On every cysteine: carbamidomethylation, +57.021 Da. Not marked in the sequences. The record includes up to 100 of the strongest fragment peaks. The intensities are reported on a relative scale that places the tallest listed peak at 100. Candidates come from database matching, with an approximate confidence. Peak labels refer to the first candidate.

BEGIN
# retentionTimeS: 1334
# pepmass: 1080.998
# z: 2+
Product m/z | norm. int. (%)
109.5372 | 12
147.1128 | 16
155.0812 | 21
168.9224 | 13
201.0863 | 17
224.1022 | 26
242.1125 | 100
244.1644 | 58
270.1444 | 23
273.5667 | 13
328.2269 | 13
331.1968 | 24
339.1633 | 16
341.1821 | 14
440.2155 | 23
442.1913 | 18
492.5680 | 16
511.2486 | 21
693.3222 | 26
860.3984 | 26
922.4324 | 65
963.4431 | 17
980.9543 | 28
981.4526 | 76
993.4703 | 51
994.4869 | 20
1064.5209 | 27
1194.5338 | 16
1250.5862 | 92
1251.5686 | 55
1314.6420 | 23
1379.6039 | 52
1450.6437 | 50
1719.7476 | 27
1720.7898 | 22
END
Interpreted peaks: 147.11 is y1, 244.16 is y2, 331.20 is y3, 922.43 is y10, 993.47 is y11, 1064.52 is y12, 1250.59 is y14, 1379.60 is y15, 1450.64 is y16, 860.40 is y19²⁺, 980.95 is y22²⁺, 201.09 is b2, 442.19 is b5, 693.32 is b8-H2O, 270.14 is a3, 155.08 is PG internal, 224.10 is PGS-H2O internal, 242.11 is PGS internal, 339.16 is PGSP internal, 341.18 is PTAA internal, 440.22 is PGSPT internal, 511.25 is PGSPTA internal
Shortlist:
- AEPGSPTAAEGEAASAASSTSSPK, 90%
Modified residues: none
Elemental formula: C87H141N25O39
Monoisotopic mass: 2159.9818 Da
Share of listed intensity explained: 71%
Bonds covered: 11 of 23
Protein: Myristoylated alanine-rich C-kinase substrate (MARCKS, P29966)
Taxon: Homo sapiens
Order not fixed by the main ion series: A1-E2, P3-S5, P6-A8, G11-E12, S15-S21

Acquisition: Sample: Homo sapiens. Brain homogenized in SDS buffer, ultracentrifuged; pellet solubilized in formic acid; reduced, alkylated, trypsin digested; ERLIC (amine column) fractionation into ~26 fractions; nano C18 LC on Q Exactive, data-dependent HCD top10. Conditions of this sample: run type: fraction series; material: post-mortem brain tissue; clinical group: dementia; fraction: ERLIC fraction 11. The technique used to fragment the peptides was HCD.